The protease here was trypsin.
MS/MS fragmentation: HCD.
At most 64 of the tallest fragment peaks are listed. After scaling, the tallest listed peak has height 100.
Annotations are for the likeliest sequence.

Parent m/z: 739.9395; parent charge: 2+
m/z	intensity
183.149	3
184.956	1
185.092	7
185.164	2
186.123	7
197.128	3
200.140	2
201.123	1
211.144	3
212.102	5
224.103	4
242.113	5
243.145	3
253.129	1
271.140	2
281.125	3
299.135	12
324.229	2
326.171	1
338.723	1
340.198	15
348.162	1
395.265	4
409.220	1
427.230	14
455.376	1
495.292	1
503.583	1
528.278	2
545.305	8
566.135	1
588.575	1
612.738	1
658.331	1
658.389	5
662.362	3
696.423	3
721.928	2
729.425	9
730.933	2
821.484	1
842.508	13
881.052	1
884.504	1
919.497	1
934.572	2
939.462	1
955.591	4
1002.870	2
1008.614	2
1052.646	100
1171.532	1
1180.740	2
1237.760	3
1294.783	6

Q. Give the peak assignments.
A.
y_5+	545.31
y_6+	658.39
y_7+	729.43
y_8+	842.51
y_9+	955.59
y_10+	1052.65
y_11+	1180.74
y_12+	1237.76
y_13+	1294.78
y_14++	696.42
b_2+	185.09
b_3+	242.11
b_4+	299.14
b_5+	427.23
b_9+	821.48
b_10+	934.57
y_5-NH3+	528.28
b_3-H2O+	224.10
b_4-H2O+	281.13
b_5-H2O+	409.22
a_4+	271.14
prec-H2O++	730.93
PI-CO internal	183.15
GK internal	186.12
PI internal	211.14
PGG internal	212.10
GGK internal	243.15
PII internal	324.23
PGGK internal	340.20
PIIA internal	395.27

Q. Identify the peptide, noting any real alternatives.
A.
* SPGGKPIIALPATTR (prob. 99%)

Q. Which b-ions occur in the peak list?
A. b2, b3, b4, b5, b9 and b10.

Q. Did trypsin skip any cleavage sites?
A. No missed cleavages.

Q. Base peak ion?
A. m/z 1052.646 is due to y_10+, that is, the last 10 residues (PIIALPATTR), charge 1+.

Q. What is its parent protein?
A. 4-hydroxybutyrate coenzyme A transferase (cat2, Q8KGD9), residues 341 to 355.